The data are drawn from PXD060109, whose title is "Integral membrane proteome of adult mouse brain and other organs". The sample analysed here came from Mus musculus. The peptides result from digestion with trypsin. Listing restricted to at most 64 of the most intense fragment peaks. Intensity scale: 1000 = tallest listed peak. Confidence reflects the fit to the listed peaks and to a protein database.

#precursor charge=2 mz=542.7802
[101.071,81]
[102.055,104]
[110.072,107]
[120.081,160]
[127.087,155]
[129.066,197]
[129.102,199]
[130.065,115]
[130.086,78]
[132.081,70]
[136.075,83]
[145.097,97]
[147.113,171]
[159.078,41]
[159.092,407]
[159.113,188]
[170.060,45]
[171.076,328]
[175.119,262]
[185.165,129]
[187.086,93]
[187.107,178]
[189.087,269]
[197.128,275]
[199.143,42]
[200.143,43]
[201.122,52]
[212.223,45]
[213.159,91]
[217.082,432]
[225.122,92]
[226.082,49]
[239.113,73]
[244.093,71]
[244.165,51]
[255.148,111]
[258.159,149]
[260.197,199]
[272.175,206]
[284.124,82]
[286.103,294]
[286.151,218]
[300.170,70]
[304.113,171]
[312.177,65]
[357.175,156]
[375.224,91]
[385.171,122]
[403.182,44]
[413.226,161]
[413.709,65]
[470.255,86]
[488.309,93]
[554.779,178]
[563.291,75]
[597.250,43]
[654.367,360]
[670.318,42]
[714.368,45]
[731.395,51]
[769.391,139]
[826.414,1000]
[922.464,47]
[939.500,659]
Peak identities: 147.113 (y1), 260.197 (y2), 375.224 (y3), 488.309 (y4), 731.395 (y6), 225.122 (b2), 597.250 (b5), 129.102 (y1-H2O), 130.086 (y1-NH3), 300.170 (y5-H2O++), 714.368 (y6-NH3), 197.128 (a2), 101.071 (immonium Q), 102.055 (immonium E)
Top candidate: [Gln->pyro-Glu]-QLENELDLK (confidence 90%)
Mods: cyclisation to pyroglutamate on the N-terminus | Calculated monoisotopic mass: 1083.5448 Da | Share of listed intensity explained: 16% | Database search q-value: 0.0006 | Protein match: Golgi SNAP receptor complex member 1 (Gosr1, O88630) | Residues: 18-26 | Protein's organism: Mus musculus | Stretches of unproven order: Q1-L2, N4-E5
Apparently also in the isolation window: TDSVVWLGDLQTHR/3 at m/z 542.95, with 175.119 (y1), 217.082 (b2), 304.113 (b3), 312.177 (y2), 403.182 (b4), 413.226 (y3), 654.367 (y5), 769.391 (y6), 826.414 (y7), 939.500 (y8)